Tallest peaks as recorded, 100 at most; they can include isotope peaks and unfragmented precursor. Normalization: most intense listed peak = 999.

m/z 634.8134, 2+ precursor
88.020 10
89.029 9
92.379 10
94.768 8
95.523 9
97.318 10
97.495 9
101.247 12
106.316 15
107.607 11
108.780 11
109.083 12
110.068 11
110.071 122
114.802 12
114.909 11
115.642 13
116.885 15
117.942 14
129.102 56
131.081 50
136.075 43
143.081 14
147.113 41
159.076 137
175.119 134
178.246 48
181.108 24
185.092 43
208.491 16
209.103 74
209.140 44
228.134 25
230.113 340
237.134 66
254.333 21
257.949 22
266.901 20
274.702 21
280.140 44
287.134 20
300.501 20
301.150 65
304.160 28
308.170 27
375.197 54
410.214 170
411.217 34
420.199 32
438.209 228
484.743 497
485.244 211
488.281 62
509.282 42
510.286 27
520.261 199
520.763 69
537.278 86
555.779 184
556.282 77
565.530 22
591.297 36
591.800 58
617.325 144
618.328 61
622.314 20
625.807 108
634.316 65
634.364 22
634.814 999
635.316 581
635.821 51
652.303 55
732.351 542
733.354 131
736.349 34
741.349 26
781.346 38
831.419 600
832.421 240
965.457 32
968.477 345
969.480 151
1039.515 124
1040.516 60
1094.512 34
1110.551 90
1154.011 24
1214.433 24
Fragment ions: 634.814 -> precursor 2+ | 831.419 -> y7 | 635.316 -> precursor 2+ isotope | 732.351 -> y6 | 484.743 -> y8 2+ | 968.477 -> y8 | 230.113 -> b3 | 832.421 -> y7 isotope | 438.209 -> b5 | 485.244 -> y8 2+ isotope | 520.261 -> y9 2+ | 555.779 -> y10 2+ | 410.214 -> a5 | 969.480 -> y8 isotope | 617.325 -> y5 | 159.076 -> b2 | 175.119 -> y1 | 733.354 -> y6 isotope | 1039.515 -> y9 | 110.071 -> H immonium | 625.807 -> precursor-H2O 2+ | 1110.551 -> y10 | 537.278 -> b6 | 556.282 -> y10 2+ isotope | 209.103 -> internal AH | 520.763 -> y9 2+ isotope | 237.134 -> internal HV | 301.150 -> b4 | 488.281 -> y4 | 618.328 -> y5 isotope | 1040.516 -> y9 isotope | 652.303 -> b7 | 375.197 -> y3 | 635.821 -> precursor 2+ 2nd isotope | 131.081 -> a2 | 280.140 -> internal AAH | 209.140 -> internal HV-CO | 509.282 -> a6 | 781.346 -> b8 | 591.297 -> y11 2+ | 411.217 -> a5 isotope | 1094.512 -> b11 | 420.199 -> b5-H2O | 304.160 -> y2 | 510.286 -> a6 isotope | 308.170 -> internal AHV | 181.108 -> internal AH-CO | 287.134 -> y2-NH3 | 143.081 -> internal AA
Proposed sequence: SAAAHVDEIAER
Reliability: 99%
Precursor error: -2.7 ppm | Intensity explained: 89% | Observed mass: 1267.612 Da | Order not fixed by the main ion series: none

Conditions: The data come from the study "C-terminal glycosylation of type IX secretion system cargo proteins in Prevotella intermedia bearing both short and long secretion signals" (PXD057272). The sample analysed here came from Prevotella intermedia ATCC 25611 = DSM 20706. Sample details: strain: ATCC 25611; medium: brain-heart infusion and tryptic soy broth with hemin, vitamin K and cysteine; time: 24 h growth. Proteins were digested with trypsin. Acquisition details: instrument Orbitrap Fusion Lumos, fragmentation HCD.